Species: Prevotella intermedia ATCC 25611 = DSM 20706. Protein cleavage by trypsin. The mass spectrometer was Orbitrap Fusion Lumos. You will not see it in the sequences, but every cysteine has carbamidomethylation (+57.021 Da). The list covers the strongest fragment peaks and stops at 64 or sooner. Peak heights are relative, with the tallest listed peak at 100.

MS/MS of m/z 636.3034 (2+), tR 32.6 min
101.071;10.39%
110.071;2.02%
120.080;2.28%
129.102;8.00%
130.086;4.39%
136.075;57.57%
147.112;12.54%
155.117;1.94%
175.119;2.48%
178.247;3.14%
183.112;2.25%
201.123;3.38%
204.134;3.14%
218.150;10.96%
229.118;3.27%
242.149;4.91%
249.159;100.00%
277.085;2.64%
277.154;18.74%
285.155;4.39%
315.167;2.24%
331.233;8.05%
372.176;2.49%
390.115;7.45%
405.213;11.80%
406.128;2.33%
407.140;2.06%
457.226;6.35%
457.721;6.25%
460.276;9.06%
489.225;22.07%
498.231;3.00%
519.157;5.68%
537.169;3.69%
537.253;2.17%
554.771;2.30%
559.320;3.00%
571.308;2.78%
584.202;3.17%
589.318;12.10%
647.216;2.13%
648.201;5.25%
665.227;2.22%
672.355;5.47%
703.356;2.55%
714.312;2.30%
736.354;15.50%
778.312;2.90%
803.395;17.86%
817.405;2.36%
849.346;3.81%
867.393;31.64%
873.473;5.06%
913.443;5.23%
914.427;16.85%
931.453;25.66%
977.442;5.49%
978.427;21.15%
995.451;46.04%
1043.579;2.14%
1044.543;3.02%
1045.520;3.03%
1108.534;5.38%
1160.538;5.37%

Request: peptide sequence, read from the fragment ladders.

Given a precursor m/z of 636.3034 and a charge of 2+, the neutral mass equals 1270.592 Da.

y series, reading in from the C-terminus, initial value water plus a proton (19.018):
y1 147.112: +128.094 = K
y2 218.150: +71.038 = A
y3 331.233: +113.083 = L/I
y4 460.276: +129.043 = E
y5 589.318: +129.042 = E
y6 736.354: +147.036 = M(+15.99)
y7 867.393: +131.039 = M
y8 995.451: +128.058 = Q
y9 1108.534: +113.083 = L/I
Whole peptide (MH+) minus the last y ion: 163.07 = Y

Stepping through the b ions from the N-terminus, beginning from a proton (1.007):
b2 277.154: +276.147 = perhaps L/I + Y (order unknown)
b3 405.213: +128.059 = Q

YIQMM[Oxidation]EELAK matches; calculated mass 1270.594 Da. Note that the steps do not separate L from I.

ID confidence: 98%
Labelled peaks: 101.07 imm Q, 129.10 y1-H2O, 130.09 y1-NH3, 136.08 imm Y, 147.11 y1, 201.12 y2-NH3, 218.15 y2, 242.15 int. IQ, 249.16 a2, 277.09 int. M[Oxidation]E, 277.15 b2, 331.23 y3, 372.18 int. EEL, 405.21 b3, 406.13 int. M[Oxidation]EE, 407.14 int. QMM[Oxidation], 460.28 y4, 489.23 y8-H2O(2+), 498.23 y8(2+), 537.17 int. MM[Oxidation]EE, 554.77 y9(2+), 571.31 y5-H2O, 589.32 y5, 672.36 y6-CH4SO, 736.35 y6, 803.40 y7-CH4SO, 867.39 y7, 931.45 y8-CH4SO, 977.44 y8-H2O, 978.43 y8-NH3, 995.45 y8, 1044.54 y9-CH4SO, 1108.53 y9
Probable co-eluting peptide: LNGLNSIAAAQAK [z=2] - 285.16 b3, 559.32 y6, 873.47 y9, 1043.58 y11